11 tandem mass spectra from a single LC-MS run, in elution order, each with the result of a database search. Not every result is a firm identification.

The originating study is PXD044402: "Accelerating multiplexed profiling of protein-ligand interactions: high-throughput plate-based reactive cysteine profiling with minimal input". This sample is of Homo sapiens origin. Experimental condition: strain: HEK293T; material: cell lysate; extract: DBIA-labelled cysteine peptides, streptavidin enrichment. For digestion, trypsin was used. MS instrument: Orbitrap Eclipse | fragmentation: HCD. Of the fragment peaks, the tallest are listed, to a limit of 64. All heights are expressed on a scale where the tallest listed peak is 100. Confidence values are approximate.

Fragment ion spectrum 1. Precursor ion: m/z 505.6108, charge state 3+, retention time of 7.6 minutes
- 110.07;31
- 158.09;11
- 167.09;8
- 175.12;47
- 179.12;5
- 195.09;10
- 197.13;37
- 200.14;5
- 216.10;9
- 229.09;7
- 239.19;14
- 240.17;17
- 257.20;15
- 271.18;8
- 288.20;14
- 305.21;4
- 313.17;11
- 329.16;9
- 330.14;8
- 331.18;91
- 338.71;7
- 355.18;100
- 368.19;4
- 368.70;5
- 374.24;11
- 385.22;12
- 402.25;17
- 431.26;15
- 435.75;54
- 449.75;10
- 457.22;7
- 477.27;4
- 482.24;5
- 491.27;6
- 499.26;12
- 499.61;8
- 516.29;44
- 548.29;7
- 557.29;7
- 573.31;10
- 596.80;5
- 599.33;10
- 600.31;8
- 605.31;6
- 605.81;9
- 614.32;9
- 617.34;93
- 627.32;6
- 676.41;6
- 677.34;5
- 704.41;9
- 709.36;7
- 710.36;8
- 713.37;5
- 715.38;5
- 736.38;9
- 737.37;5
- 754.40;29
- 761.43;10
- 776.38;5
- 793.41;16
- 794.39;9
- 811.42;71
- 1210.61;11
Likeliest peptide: (tmtpro)-VHYGHSNQLR
How sure: 0.80
Close rivals: (tmtpro)-VHYGHSQNLR (confidence 0.20)
Two adjacent residues could be the other way round.
Matched peaks (top candidate): [(110.07, "H immonium"), (158.09, "y(1)-NH3"), (167.09, "int(GH-CO)"), (175.12, "y(1)"), (195.09, "int(GH)"), (271.18, "b(2)(2+)"), (288.20, "y(2)"), (305.21, "cleaved tag"), (330.14, "int(SNQ)"), (368.70, "y(6)-H2O(2+)"), (449.75, "b(5)(2+)"), (499.61, "precursor-H2O(3+)"), (599.33, "y(5)-H2O"), (600.31, "y(5)-NH3"), (605.31, "b(8)-H2O(2+)"), (605.81, "b(8)-NH3(2+)"), (614.32, "b(8)(2+)"), (617.34, "y(5)"), (676.41, "a(3)"), (704.41, "b(3)"), (736.38, "y(6)-H2O"), (737.37, "y(6)-NH3"), (754.40, "y(6)"), (761.43, "b(4)"), (793.41, "y(7)-H2O"), (794.39, "y(7)-NH3"), (811.42, "y(7)"), (1210.61, "b(8)-NH3")]

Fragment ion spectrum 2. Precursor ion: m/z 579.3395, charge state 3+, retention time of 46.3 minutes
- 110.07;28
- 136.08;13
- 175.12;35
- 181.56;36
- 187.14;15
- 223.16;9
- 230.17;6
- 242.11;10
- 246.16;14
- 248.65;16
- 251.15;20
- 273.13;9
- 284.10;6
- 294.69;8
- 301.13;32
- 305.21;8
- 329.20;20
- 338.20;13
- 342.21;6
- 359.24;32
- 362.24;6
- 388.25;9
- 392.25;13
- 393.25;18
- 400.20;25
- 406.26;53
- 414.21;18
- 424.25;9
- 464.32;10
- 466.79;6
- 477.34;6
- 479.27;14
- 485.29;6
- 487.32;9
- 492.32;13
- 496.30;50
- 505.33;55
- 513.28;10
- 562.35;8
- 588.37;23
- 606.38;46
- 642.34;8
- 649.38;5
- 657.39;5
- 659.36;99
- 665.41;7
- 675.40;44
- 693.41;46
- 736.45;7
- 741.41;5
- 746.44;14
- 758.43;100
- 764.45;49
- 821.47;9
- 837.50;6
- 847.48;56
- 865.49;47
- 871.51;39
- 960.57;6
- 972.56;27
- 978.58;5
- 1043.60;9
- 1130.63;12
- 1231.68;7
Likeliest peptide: (tmtpro)-TVTSATIVYHLAR
How sure: 0.99
Matched peaks: [(110.07, "H immonium"), (136.08, "Y immonium"), (175.12, "y(1)"), (223.16, "int(HL-CO)"), (246.16, "y(2)"), (248.65, "y(4)(2+)"), (251.15, "int(HL)"), (273.13, "int(YH-CO)"), (301.13, "int(YH)"), (305.21, "cleaved tag"), (342.21, "y(3)-NH3"), (359.24, "y(3)"), (400.20, "int(VYH)"), (406.26, "b(1)"), (414.21, "int(YHL)"), (477.34, "a(2)"), (479.27, "y(4)-NH3"), (487.32, "b(2)-H2O"), (496.30, "y(4)"), (505.33, "b(2)"), (513.28, "int(IVYH)"), (588.37, "b(3)-H2O"), (606.38, "b(3)"), (642.34, "y(5)-NH3"), (659.36, "y(5)"), (665.41, "a(4)"), (675.40, "b(4)-H2O"), (693.41, "b(4)"), (736.45, "a(5)"), (741.41, "y(6)-NH3"), (746.44, "b(5)-H2O"), (758.43, "y(6)"), (764.45, "b(5)"), (837.50, "a(6)"), (847.48, "b(6)-H2O"), (865.49, "b(6)"), (871.51, "y(7)"), (960.57, "b(7)-H2O"), (972.56, "y(8)"), (978.58, "b(7)"), (1043.60, "y(9)"), (1130.63, "y(10)"), (1231.68, "y(11)")]

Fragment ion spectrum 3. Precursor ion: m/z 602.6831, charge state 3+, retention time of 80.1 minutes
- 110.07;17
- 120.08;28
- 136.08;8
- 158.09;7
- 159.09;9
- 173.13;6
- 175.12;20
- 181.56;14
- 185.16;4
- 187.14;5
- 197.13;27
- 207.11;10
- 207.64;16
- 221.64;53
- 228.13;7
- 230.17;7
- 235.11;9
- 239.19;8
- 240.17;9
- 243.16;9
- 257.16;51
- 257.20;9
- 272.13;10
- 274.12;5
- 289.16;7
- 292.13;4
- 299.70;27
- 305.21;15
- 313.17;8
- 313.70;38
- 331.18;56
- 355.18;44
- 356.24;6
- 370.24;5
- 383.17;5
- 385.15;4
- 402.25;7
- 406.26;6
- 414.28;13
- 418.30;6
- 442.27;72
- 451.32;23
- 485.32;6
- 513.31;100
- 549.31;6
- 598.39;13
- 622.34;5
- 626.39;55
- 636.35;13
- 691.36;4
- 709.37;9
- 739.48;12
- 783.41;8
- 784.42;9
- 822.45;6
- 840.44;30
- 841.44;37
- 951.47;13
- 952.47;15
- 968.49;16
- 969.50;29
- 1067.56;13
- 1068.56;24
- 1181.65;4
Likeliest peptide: (tmtpro)-HALIVQGFSFLNR
How sure: 0.99
Matched peaks: [(110.07, "H immonium"), (120.08, "F immonium"), (158.09, "y(1)-NH3"), (175.12, "y(1)"), (207.11, "int(FS-CO)"), (221.64, "b(1)(2+)"), (228.13, "int(VQ)"), (235.11, "int(FS)"), (257.16, "b(2)(2+)"), (272.13, "y(2)-NH3"), (274.12, "int(GFS-H2O)"), (289.16, "y(2)"), (292.13, "int(GFS)"), (305.21, "cleaved tag"), (313.70, "b(3)(2+)"), (370.24, "b(4)(2+)"), (402.25, "y(3)"), (414.28, "a(1)"), (442.27, "b(1)"), (485.32, "a(2)"), (513.31, "b(2)"), (549.31, "y(4)"), (598.39, "a(3)"), (626.39, "b(3)"), (636.35, "y(5)"), (739.48, "b(4)"), (783.41, "y(6)"), (840.44, "y(7)"), (951.47, "y(8)-NH3"), (952.47, "y(8)-NH3 iso1"), (968.49, "y(8)"), (1067.56, "y(9)")]

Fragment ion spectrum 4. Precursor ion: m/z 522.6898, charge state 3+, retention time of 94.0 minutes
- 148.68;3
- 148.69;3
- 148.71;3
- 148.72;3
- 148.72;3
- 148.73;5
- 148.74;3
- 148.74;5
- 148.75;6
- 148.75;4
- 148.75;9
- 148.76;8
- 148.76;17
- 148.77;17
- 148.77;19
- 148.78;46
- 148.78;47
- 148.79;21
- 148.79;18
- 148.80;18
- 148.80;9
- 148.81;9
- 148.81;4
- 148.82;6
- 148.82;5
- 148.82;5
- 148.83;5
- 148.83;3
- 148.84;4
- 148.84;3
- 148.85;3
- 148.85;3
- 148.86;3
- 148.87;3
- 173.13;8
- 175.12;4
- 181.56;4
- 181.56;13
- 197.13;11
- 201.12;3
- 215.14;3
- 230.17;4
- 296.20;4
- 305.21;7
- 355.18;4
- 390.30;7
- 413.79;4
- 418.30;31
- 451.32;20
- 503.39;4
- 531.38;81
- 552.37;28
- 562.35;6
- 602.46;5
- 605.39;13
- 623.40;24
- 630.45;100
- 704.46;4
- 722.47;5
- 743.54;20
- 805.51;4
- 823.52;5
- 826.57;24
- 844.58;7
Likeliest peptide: (tmtpro)-LLVITVATK(tmtpro)
How sure: 0.85
Close rivals: (tmtpro)-LLVLTVATK(tmtpro) (confidence 0.10)
The sequence fits with Ile and with Leu.
Matched peaks (top candidate): [(173.13, "int(TV-CO)"), (197.13, "int(IT-H2O)"), (201.12, "int(TV)"), (215.14, "int(IT)"), (305.21, "cleaved tag"), (390.30, "a(1)"), (418.30, "b(1)"), (451.32, "y(1)"), (503.39, "a(2)"), (531.38, "b(2)"), (552.37, "y(2)"), (602.46, "a(3)"), (605.39, "y(3)-H2O"), (623.40, "y(3)"), (630.45, "b(3)"), (704.46, "y(4)-H2O"), (722.47, "y(4)"), (743.54, "b(4)"), (805.51, "y(5)-H2O"), (823.52, "y(5)"), (826.57, "b(5)-H2O"), (844.58, "b(5)")]

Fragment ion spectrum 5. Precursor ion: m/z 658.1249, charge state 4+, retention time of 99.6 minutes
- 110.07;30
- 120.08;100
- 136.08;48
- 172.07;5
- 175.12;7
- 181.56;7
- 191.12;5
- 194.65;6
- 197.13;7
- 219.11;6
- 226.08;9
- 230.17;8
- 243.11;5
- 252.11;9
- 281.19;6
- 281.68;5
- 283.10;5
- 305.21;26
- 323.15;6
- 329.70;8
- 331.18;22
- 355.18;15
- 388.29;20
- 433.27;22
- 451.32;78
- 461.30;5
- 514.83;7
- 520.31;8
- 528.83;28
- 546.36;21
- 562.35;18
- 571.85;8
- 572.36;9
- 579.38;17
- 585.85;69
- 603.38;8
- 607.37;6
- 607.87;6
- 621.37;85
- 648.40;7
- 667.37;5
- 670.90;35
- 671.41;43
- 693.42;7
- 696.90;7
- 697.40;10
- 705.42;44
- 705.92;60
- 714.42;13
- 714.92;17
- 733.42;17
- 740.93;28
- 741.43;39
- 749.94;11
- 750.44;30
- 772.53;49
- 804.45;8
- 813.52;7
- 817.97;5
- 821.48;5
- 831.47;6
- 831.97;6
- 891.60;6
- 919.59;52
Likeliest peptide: (tmtpro)-QLLLFHNAVSAYFAGNQK(tmtpro)
How sure: 0.99
Matched peaks: [(110.07, "H immonium"), (120.08, "F immonium"), (136.08, "Y immonium"), (172.07, "int(GN)"), (191.12, "int(FA-CO)"), (219.11, "int(FA)"), (243.11, "int(NQ)"), (252.11, "int(HN)"), (281.68, "y(2)-NH3(2+)"), (305.21, "cleaved tag"), (323.15, "int(HNA)"), (433.27, "b(1)"), (451.32, "y(1)"), (528.83, "b(6)(2+)"), (546.36, "b(2)"), (562.35, "y(2)-NH3"), (579.38, "y(2)"), (585.85, "b(7)(2+)"), (621.37, "b(8)(2+)"), (670.90, "b(9)(2+)"), (671.41, "b(9)(2+) iso1"), (693.42, "y(3)"), (705.42, "b(10)-H2O(2+)"), (705.92, "b(10)-H2O(2+) iso1"), (714.42, "b(10)(2+)"), (714.92, "b(10)(2+) iso1"), (733.42, "y(4)-NH3"), (740.93, "b(11)-H2O(2+)"), (741.43, "b(11)-H2O(2+) iso1"), (749.94, "b(11)(2+)"), (750.44, "y(4)"), (772.53, "b(4)"), (804.45, "y(5)-NH3"), (821.48, "y(5)"), (831.47, "b(12)(2+)"), (831.97, "b(12)(2+) iso1"), (891.60, "a(5)"), (919.59, "b(5)")]

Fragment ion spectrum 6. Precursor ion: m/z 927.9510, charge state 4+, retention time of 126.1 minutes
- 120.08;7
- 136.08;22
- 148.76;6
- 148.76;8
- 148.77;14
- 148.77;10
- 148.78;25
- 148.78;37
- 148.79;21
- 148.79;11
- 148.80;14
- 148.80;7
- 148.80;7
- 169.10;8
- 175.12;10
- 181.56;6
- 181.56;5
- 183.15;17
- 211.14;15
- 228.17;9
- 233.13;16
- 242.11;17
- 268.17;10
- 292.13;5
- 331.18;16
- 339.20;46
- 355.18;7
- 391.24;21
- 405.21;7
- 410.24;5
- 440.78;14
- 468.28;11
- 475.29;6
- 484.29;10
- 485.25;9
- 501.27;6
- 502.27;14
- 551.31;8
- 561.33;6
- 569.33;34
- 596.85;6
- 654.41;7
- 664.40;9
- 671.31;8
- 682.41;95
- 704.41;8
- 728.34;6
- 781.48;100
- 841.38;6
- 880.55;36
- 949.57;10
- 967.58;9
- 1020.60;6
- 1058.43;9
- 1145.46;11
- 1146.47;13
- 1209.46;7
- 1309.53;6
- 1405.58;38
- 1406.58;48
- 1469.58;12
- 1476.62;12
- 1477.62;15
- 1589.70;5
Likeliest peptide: (tmtpro)-YTIVVSATASDAAPLQYLAPYSGC(cam)SM(ox)GEYFR
How sure: 0.90
Matched peaks: [(120.08, "F immonium"), (136.08, "Y immonium"), (175.12, "y(1)"), (339.20, "int(PLQ)"), (405.21, "int(LQY)"), (410.24, "int(APLQ)"), (468.28, "b(1)"), (485.25, "y(3)"), (502.27, "int(PLQY)"), (551.31, "b(2)-H2O"), (569.33, "b(2)"), (654.41, "a(3)"), (664.40, "b(3)-H2O"), (671.31, "y(5)"), (682.41, "b(3)"), (781.48, "b(4)"), (841.38, "y(7)-CH4SO"), (880.55, "b(5)"), (949.57, "b(6)-H2O"), (967.58, "b(6)"), (1020.60, "b(7)-H2O"), (1058.43, "y(9)-CH4SO"), (1145.46, "y(10)-CH4SO"), (1146.47, "y(10)-CH4SO iso1"), (1209.46, "y(10)"), (1405.58, "y(12)-CH4SO"), (1406.58, "y(12)-CH4SO iso1"), (1469.58, "y(12)"), (1476.62, "y(13)-CH4SO"), (1477.62, "y(13)-CH4SO iso1"), (1589.70, "y(14)-CH4SO")]

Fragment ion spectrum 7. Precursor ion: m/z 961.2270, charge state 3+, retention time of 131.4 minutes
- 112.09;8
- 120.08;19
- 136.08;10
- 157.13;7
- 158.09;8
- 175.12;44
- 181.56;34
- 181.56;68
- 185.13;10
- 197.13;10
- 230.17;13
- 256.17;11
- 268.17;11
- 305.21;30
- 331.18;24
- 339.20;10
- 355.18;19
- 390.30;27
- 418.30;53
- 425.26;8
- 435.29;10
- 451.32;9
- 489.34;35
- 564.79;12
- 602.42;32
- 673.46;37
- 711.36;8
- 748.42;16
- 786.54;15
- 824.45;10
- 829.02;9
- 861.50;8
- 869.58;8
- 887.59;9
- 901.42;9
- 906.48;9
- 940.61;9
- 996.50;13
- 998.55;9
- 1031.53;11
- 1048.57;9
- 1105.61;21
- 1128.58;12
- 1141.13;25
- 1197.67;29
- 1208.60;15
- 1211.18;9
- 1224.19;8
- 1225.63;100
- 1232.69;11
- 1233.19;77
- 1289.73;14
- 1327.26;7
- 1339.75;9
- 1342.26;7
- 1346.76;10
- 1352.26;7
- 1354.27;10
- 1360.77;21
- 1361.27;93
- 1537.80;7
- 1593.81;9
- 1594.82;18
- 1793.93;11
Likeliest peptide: (tmtpro)-IALALTAISLGTARPPPSMSAAGLAAR
How sure: 0.90
Matched peaks: [(112.09, "R-NH3 immonium"), (158.09, "y(1)-NH3"), (175.12, "y(1)"), (256.17, "int(ALA)"), (305.21, "cleaved tag"), (390.30, "a(1)"), (418.30, "b(1)"), (489.34, "b(2)"), (564.79, "y(12)(2+)"), (602.42, "b(3)"), (673.46, "b(4)"), (786.54, "b(5)"), (829.02, "b(14)(2+)"), (869.58, "b(6)-H2O"), (887.59, "b(6)"), (940.61, "b(7)-H2O"), (1031.53, "y(11)"), (1048.57, "y(22)(2+)"), (1128.58, "y(12)"), (1224.19, "y(26)-NH3(2+)"), (1225.63, "y(13)"), (1232.69, "y(26)(2+)"), (1593.81, "y(17)-NH3"), (1793.93, "y(19)-NH3")]

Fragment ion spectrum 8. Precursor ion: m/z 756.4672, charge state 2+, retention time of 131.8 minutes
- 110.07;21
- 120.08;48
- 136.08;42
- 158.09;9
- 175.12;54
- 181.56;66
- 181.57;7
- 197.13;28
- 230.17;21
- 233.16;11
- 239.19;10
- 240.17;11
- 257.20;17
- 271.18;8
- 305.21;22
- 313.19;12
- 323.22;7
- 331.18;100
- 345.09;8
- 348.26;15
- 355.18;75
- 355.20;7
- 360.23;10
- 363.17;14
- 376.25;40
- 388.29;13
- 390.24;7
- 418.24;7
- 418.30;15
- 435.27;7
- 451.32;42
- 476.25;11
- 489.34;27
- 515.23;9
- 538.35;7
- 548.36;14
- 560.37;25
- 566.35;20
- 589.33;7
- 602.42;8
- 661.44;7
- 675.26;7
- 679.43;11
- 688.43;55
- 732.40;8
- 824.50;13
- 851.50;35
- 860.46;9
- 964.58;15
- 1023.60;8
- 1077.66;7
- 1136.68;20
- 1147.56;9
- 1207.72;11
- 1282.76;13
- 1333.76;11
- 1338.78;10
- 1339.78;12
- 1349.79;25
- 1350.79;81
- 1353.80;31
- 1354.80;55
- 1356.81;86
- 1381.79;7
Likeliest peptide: (tmtpro)-ALAQYLLFLR
How sure: 0.99
Matched peaks: [(120.08, "F immonium"), (136.08, "Y immonium"), (158.09, "y(1)-NH3"), (175.12, "y(1)"), (271.18, "y(2)-NH3"), (305.21, "cleaved tag"), (313.19, "int(LAQ)"), (348.26, "a(1)"), (363.17, "int(AQY)"), (376.25, "b(1)"), (390.24, "int(YLL)"), (418.24, "y(3)-NH3"), (435.27, "y(3)"), (476.25, "int(LAQY)"), (489.34, "b(2)"), (548.36, "y(4)"), (560.37, "b(3)"), (661.44, "y(5)"), (688.43, "b(4)"), (824.50, "y(6)"), (851.50, "b(5)"), (964.58, "b(6)"), (1023.60, "y(8)"), (1077.66, "b(7)"), (1136.68, "y(9)")]

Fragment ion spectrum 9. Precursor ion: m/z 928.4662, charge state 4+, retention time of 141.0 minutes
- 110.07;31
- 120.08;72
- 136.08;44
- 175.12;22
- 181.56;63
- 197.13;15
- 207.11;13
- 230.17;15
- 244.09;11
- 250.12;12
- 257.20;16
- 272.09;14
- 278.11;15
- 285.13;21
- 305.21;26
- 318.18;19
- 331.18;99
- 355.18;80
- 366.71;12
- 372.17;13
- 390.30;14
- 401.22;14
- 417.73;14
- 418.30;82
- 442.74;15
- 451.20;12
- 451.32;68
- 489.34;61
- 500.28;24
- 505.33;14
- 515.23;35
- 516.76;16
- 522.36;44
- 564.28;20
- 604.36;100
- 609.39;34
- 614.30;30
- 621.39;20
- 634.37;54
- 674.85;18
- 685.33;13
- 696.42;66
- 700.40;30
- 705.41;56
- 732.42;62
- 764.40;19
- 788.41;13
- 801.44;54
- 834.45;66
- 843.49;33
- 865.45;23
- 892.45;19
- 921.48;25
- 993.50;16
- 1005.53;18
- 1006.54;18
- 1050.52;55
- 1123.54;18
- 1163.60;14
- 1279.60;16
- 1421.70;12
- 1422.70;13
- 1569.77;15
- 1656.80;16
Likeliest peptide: (tmtpro)-LADQC(cam)TGLQGFLVFHSFGGGTGSGFTSLLM(ox)ER
How sure: 0.90
Matched peaks: [(110.07, "H immonium"), (120.08, "F immonium"), (175.12, "y(1)"), (305.21, "cleaved tag"), (318.18, "int(GFL)"), (372.17, "int(FHS)"), (390.30, "a(1)"), (418.30, "b(1)"), (451.20, "y(3)"), (489.34, "b(2)"), (500.28, "y(4)-CH4SO"), (564.28, "y(4)"), (604.36, "b(3)"), (700.40, "y(6)-CH4SO"), (732.42, "b(4)"), (764.40, "y(6)"), (801.44, "y(7)-CH4SO"), (865.45, "y(7)"), (892.45, "b(5)"), (993.50, "b(6)"), (1005.53, "y(9)-CH4SO"), (1006.54, "y(9)-CH4SO iso1"), (1050.52, "b(7)"), (1163.60, "b(8)"), (1421.70, "y(15)-CH4SO"), (1422.70, "y(15)-CH4SO iso1")]

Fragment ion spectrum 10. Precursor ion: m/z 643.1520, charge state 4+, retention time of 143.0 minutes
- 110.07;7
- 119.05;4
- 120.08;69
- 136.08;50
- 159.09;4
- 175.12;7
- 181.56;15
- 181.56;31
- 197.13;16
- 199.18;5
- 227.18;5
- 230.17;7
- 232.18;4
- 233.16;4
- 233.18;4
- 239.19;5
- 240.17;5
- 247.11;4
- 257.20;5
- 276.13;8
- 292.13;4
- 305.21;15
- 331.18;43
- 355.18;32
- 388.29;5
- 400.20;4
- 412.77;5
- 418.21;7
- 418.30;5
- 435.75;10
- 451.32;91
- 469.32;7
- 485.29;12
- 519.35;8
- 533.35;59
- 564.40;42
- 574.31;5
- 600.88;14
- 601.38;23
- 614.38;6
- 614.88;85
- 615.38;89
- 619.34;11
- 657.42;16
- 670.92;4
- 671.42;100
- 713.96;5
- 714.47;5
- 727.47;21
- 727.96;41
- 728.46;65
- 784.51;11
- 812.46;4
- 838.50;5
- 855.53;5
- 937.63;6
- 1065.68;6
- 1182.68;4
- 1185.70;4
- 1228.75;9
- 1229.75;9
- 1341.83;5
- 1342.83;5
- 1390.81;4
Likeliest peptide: (tmtpro)-RHILLQYLILFQYLK(tmtpro)
How sure: 0.99
Matched peaks: [(110.07, "H immonium"), (120.08, "F immonium"), (136.08, "Y immonium"), (199.18, "int(IL-CO)"), (227.18, "int(IL)"), (276.13, "int(FQ)"), (292.13, "int(QY)"), (305.21, "cleaved tag"), (412.77, "b(4)(2+)"), (451.32, "y(1)"), (469.32, "b(5)(2+)"), (533.35, "b(6)(2+)"), (564.40, "y(2)"), (614.88, "b(7)(2+)"), (615.38, "b(7)(2+) iso1"), (671.42, "b(8)(2+)"), (727.47, "y(3)"), (727.96, "b(9)(2+)"), (728.46, "b(9)(2+) iso1"), (784.51, "b(10)(2+)"), (838.50, "y(4)-NH3"), (855.53, "y(4)"), (937.63, "b(5)"), (1065.68, "b(6)"), (1228.75, "b(7)"), (1229.75, "b(7) iso1"), (1341.83, "b(8)"), (1342.83, "b(8) iso1")]

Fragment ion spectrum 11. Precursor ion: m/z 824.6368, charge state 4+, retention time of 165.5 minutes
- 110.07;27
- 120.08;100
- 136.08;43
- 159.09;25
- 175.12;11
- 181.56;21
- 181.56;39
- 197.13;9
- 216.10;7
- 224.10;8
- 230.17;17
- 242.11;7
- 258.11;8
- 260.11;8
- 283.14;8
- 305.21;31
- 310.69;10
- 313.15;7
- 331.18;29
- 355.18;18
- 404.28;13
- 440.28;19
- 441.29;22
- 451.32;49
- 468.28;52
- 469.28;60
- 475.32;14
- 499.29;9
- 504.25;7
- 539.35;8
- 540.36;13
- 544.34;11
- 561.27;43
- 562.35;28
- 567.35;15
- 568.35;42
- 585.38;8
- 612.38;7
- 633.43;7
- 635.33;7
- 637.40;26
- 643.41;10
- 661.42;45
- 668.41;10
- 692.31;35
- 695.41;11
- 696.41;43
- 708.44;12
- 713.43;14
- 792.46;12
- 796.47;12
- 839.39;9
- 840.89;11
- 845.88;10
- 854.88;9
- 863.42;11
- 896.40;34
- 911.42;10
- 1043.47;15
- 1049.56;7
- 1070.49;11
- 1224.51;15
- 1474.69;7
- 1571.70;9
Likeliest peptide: (tmtpro)-EGSGGGGGMDDIFSHIFGGGLFGFMGNQSR
How sure: 0.90
Matched peaks: [(110.07, "H immonium"), (120.08, "F immonium"), (175.12, "y(1)"), (305.21, "cleaved tag"), (504.25, "y(4)"), (561.27, "y(5)"), (635.33, "b(4)"), (692.31, "y(6)"), (839.39, "y(7)"), (845.88, "b(15)-H2O(2+)"), (854.88, "b(15)(2+)"), (863.42, "b(8)"), (896.40, "y(8)"), (911.42, "b(16)(2+)"), (1043.47, "y(9)"), (1070.49, "b(20)(2+)"), (1224.51, "b(11)"), (1474.69, "y(14)"), (1571.70, "b(14)")]